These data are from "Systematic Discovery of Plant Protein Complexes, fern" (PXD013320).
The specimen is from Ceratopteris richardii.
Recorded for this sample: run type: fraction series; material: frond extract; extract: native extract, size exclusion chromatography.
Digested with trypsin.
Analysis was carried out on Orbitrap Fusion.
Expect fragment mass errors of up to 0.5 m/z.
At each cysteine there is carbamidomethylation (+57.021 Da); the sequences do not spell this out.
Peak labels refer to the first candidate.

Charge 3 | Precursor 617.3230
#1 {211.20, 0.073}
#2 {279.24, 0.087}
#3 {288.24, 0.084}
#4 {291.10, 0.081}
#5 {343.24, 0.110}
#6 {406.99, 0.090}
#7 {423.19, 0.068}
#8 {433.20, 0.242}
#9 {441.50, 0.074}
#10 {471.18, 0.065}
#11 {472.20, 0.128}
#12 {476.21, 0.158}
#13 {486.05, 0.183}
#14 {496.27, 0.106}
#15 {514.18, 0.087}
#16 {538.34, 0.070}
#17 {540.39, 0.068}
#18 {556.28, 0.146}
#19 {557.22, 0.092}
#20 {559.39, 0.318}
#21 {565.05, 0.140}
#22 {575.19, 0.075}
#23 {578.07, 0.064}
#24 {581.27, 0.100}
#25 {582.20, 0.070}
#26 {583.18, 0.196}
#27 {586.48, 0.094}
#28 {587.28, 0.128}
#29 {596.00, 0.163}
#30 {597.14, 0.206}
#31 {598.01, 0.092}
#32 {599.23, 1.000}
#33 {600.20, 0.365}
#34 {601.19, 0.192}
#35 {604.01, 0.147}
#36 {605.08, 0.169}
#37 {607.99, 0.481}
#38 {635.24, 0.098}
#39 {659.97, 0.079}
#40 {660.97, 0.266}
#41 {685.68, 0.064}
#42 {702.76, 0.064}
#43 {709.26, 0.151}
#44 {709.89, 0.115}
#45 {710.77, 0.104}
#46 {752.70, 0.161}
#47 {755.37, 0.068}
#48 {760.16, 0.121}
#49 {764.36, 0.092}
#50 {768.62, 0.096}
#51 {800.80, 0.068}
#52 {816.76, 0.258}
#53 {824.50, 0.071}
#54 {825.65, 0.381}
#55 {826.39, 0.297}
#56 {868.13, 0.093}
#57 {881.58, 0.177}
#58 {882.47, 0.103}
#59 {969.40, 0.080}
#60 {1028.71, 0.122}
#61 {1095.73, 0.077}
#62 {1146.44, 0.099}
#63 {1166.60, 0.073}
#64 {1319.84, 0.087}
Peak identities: y3 +EER (433.20), y6 +YEV (824.50), y7(2+) +G (441.50), y9 +TL (1095.73), y14(2+) (825.65), b5 (556.28), b7 +AQ (755.37), b9 +TL (969.40), b12(2+) +GYE (659.97), b13(2+) +V (709.26), b5-18 (538.34), b9-18(2+) (476.21), b11-18(2+) (586.48), y4-18 or b10(2+) (514.18)
Possible identities: {"SIIELAQTLGYEVEER": "99%"}
Modifications: none
Theoretical neutral mass: 1848.9469 Da
Precursor error: +0.1 ppm
Cleavages seen: 7 of 15
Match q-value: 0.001
Taxon: Ceratopteris richardii
Order not fixed by the main ion series: S1-I2, I3-L5, A6-Q7, T8-L9, Y11-E12, E14-R16